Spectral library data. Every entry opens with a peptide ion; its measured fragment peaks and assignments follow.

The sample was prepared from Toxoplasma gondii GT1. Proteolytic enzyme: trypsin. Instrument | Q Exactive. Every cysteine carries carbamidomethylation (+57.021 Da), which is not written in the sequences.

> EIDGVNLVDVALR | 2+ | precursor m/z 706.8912
102.05 | 97 a1+,
120.08 | 555,
129.10 | 398,
136.08 | 75,
140.08 | 93,
143.12 | 186,
155.08 | 91,
169.10 | 115,
175.12 | 194 y1+,
195.09 | 81,
197.13 | 291,
215.14 | 552 a2+,
225.12 | 225 b2-H2O+,
228.13 | 65 int NL,
231.09 | 81,
240.13 | 60,
243.13 | 74 b2+,
244.13 | 80,
254.15 | 128,
258.14 | 97,
268.16 | 129,
272.12 | 81 int DGV,
297.19 | 88,
304.27 | 224,
325.18 | 143,
340.15 | 165 b3-H2O+,
354.22 | 60,
359.24 | 102 y3+,
362.20 | 121,
367.23 | 82,
397.17 | 218 b4-H2O+,
401.16 | 87,
415.18 | 68 b4+,
428.25 | 353,
438.26 | 117,
450.23 | 81,
458.31 | 287 y4+,
468.24 | 116,
486.25 | 84,
509.27 | 140,
541.33 | 142,
573.33 | 397 y5+,
574.33 | 79,
581.23 | 99,
608.35 | 106,
672.40 | 484 y6+,
694.31 | 102,
718.46 | 79,
723.35 | 80 b7-H2O+,
751.32 | 241,
778.45 | 117,
785.49 | 295 y7+,
875.49 | 285,
882.49 | 120 y8-NH3+,
899.53 | 999 y8+,
911.34 | 68,
957.43 | 99,
1022.56 | 76,
1023.57 | 101,
1025.38 | 145,
1026.36 | 116,
1055.62 | 225 y10+,
1145.49 | 107,
1170.65 | 488 y11+
P(correct): 99%

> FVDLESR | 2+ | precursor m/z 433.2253
68.81 | 27,
70.07 | 192,
72.08 | 316 V immonium,
74.06 | 34,
75.06 | 24,
84.04 | 50 E-H2O immonium,
84.08 | 61,
86.10 | 401 L/I immonium,
87.06 | 24,
101.07 | 40,
102.06 | 24 E immonium,
110.07 | 47,
112.09 | 26 R-NH3 immonium,
113.07 | 21,
120.07 | 22,
120.08 | 999 F immonium,
120.09 | 23,
129.10 | 91,
130.09 | 26,
131.08 | 26,
136.08 | 121,
143.12 | 29,
147.11 | 33,
148.08 | 61,
158.09 | 42 y1-NH3+,
159.08 | 34,
159.09 | 21,
159.11 | 40,
169.13 | 80,
173.13 | 46,
175.12 | 123 y1+,
193.10 | 195,
197.13 | 62,
201.12 | 47 int DL-CO,
203.12 | 24,
204.13 | 29,
215.14 | 35,
219.15 | 646 a2+,
229.12 | 35 int DL,
233.16 | 30,
245.13 | 37 y2-NH3+,
247.14 | 77 b2+,
262.15 | 215 y2+,
302.09 | 28,
304.29 | 33,
311.14 | 25,
319.11 | 65,
322.19 | 22,
356.16 | 35,
362.17 | 44 b3+,
391.19 | 54 y3+,
468.29 | 146,
482.22 | 83,
504.28 | 209 y4+,
601.29 | 24 y5-H2O+,
602.28 | 29 y5-NH3+,
605.33 | 22,
607.32 | 28,
619.31 | 630 y5+,
622.33 | 42,
637.33 | 26,
645.28 | 61,
664.41 | 27,
718.37 | 73 y6+
P(correct): 99%

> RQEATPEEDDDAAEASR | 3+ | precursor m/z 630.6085
159.08 | 99 int AS,
175.12 | 200 y1+,
186.12 | 81,
187.07 | 79 int DA,
199.11 | 141 int TP,
204.13 | 86,
217.08 | 80,
226.12 | 75,
227.10 | 189 int PE,
231.06 | 104 int DD,
240.13 | 81,
262.15 | 119 y2+,
304.28 | 404,
333.18 | 220 y3+,
342.09 | 107,
356.15 | 134 int PEE,
414.21 | 106 b3+,
418.23 | 196,
450.21 | 73,
459.72 | 78,
462.23 | 337 y4+,
467.23 | 118 b4-H2O+,
471.17 | 121 int PEED,
482.20 | 82,
485.24 | 127 b4+,
514.75 | 190,
519.26 | 84,
533.27 | 570 y5+,
542.27 | 95,
558.29 | 151,
560.60 | 106,
568.28 | 208 b5-H2O+,
581.78 | 80,
586.29 | 999 b5+,
604.30 | 417 y6+,
622.30 | 138,
624.31 | 109,
643.75 | 86 b11++,
652.77 | 159 y12++,
679.32 | 89,
701.23 | 164 int PEEDDD,
718.40 | 80,
719.33 | 268 y7+,
736.35 | 107,
759.34 | 80,
760.35 | 124,
768.37 | 104,
812.38 | 446 b7+,
821.89 | 94,
827.37 | 94,
834.36 | 281 y8+,
836.38 | 108,
931.42 | 145,
941.43 | 142 b8+,
949.39 | 360 y9+,
1028.48 | 244,
1056.45 | 153 b9+,
1060.41 | 108 y10-H2O+,
1078.42 | 169 y10+,
1129.49 | 86
P(correct): 99%

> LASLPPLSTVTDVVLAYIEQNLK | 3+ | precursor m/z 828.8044
173.13 | 180,
185.13 | 364 b2+,
210.05 | 568,
210.07 | 610,
249.16 | 122,
254.15 | 675 b3-H2O+,
258.11 | 130 int EQ,
260.20 | 149 y2+,
272.16 | 596 b3+,
304.26 | 281,
304.30 | 143,
357.25 | 265 a4+,
367.23 | 372 b4-H2O+,
374.24 | 185 y3+,
377.08 | 122,
385.24 | 196 b4+,
464.29 | 136 b5-H2O+,
478.73 | 117,
485.28 | 133 y4-NH3+,
502.30 | 208 y4+,
557.20 | 137,
631.34 | 618 y5+,
647.86 | 139,
696.39 | 141,
697.39 | 171,
744.43 | 603 y6+,
811.42 | 431,
813.44 | 159,
884.44 | 145,
907.49 | 999 y7+,
910.48 | 484,
978.53 | 822 y8+,
999.48 | 526,
1000.47 | 233,
1009.56 | 575,
1050.57 | 375 y19++,
1051.09 | 562,
1051.58 | 452,
1091.60 | 576 y9+,
1112.57 | 174,
1190.67 | 212 y10+,
1193.66 | 338,
1294.71 | 201 b13+,
1362.70 | 150,
2263.43 | 145
P(correct): 99%